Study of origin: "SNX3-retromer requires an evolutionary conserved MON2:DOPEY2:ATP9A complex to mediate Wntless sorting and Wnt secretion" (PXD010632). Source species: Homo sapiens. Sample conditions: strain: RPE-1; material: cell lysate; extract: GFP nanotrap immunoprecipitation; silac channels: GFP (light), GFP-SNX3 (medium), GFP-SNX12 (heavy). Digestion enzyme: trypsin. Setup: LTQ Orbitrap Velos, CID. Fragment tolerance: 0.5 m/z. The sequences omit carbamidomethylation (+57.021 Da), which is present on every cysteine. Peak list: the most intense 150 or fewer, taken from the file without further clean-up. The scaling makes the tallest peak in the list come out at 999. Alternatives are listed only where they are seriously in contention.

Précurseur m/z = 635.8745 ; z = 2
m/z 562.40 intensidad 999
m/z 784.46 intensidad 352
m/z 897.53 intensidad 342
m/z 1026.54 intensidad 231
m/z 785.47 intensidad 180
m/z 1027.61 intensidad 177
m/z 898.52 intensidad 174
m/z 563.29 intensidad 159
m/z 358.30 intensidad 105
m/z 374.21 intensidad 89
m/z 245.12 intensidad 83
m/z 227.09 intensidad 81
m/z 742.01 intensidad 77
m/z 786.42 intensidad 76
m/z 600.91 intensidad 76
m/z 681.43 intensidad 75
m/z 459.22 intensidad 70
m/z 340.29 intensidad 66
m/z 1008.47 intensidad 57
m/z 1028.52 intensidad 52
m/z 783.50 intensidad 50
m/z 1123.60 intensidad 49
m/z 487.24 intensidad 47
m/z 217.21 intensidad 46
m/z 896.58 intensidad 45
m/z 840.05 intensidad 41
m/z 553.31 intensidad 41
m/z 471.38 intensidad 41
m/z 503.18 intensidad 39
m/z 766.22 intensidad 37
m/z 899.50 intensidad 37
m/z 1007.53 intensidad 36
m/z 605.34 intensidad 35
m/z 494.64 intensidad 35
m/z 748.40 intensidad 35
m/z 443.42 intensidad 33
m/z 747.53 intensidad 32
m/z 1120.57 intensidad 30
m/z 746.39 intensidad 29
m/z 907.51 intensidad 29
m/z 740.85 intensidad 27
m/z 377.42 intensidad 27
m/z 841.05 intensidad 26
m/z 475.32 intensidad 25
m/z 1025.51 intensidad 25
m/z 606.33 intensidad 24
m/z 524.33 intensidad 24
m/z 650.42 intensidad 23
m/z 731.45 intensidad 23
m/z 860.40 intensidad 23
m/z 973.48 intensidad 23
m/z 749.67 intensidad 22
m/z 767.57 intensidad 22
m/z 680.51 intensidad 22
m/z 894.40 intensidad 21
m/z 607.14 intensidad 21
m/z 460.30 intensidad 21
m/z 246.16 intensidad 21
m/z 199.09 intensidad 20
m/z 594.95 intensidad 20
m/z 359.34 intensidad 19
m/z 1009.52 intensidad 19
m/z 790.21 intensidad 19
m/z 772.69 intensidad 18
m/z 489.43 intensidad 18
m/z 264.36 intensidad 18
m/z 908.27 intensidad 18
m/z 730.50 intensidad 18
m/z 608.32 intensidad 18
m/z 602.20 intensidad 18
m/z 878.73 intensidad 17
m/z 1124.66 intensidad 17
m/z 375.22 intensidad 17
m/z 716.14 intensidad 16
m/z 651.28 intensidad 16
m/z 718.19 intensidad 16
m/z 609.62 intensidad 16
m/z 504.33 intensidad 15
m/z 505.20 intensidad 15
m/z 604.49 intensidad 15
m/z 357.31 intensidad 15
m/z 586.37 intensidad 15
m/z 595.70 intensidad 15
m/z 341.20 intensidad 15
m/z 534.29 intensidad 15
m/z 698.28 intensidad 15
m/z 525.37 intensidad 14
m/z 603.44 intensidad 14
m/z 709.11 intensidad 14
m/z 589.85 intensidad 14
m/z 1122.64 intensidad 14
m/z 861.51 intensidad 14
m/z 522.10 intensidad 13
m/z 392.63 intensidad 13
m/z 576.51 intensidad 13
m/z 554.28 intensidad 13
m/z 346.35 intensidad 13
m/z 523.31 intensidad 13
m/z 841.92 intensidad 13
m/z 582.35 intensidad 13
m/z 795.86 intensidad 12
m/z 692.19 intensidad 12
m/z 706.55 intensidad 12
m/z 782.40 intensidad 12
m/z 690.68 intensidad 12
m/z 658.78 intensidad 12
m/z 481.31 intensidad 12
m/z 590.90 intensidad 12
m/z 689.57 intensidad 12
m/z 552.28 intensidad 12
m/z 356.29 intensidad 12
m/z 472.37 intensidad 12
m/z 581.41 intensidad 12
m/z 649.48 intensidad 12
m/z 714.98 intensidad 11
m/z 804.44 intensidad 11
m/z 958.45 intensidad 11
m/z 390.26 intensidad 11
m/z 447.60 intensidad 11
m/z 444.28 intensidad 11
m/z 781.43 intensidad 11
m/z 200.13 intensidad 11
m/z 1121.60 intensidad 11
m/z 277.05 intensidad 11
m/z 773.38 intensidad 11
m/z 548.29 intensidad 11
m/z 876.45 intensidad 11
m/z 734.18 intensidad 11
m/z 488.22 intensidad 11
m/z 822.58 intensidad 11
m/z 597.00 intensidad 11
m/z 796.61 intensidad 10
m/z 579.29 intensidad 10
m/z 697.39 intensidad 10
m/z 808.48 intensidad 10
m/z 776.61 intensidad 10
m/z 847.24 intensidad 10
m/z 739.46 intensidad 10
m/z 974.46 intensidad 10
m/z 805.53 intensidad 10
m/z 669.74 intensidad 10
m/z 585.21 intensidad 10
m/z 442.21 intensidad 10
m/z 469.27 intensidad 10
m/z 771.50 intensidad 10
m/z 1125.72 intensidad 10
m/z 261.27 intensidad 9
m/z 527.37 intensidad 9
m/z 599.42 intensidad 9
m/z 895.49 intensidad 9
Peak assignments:
y3+ +LLK[Label:2H(4)]: 377.42
y4+ +F: 524.33
y6+ +YP: 784.46
y7+ +L: 897.53
y8+ +E: 1026.54
y9+ +P: 1123.60
y9++: 562.40
b2+ +FP: 245.12
b3+ +E: 374.21
b4+ +L: 487.24
b5+ +Y: 650.42
b7+ +PF: 894.40
b8+ +L: 1007.53
b9+ +L: 1120.57
b2-H2O+: 227.09
a2+: 217.21
a4+: 459.22
b3+ 13C: 375.22
b4+ 13C: 488.22
y6+ 13C: 785.47
b7+ 13C: 895.49
y7+ 13C: 898.52
y8+ 13C: 1027.61
b9+ 13C: 1121.60
y9+ 13C: 1124.66
Best hit: FPELYPFLLK[Label:2H(4)], probability 0.99
Elemental formula: C66H91[2H]4N11O14; Bonds covered: 9 of 9; Taxon: Homo sapiens